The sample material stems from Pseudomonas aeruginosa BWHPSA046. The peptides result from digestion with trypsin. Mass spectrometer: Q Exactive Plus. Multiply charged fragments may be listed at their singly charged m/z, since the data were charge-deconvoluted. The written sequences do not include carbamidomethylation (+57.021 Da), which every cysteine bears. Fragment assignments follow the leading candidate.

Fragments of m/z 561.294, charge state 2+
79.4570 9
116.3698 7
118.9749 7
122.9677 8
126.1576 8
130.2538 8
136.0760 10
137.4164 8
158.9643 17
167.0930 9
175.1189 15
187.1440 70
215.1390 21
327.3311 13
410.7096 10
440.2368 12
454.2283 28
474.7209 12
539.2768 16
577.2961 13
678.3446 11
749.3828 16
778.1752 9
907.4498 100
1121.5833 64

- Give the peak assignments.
  m/z 175.1189: y1
m/z 187.1440: a2
m/z 215.1390: b2
m/z 410.7096: y7^2
m/z 440.2368: y3
m/z 454.2283: y8^2
m/z 577.2961: y4
m/z 678.3446: y5
m/z 749.3828: y6
m/z 907.4498: y8
m/z 1121.5833: precursor

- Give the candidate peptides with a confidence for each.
  1) TLSAATHHQR (very high)

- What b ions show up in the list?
  b2.

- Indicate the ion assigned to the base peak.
  The peak at m/z 907.4498 is the ion y8, which here means the last 8 residues (SAATHHQR), charge 1+.

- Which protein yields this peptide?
  D-hydantoinase/dihydropyrimidinase (dht, Q9I676), residues 403 to 412.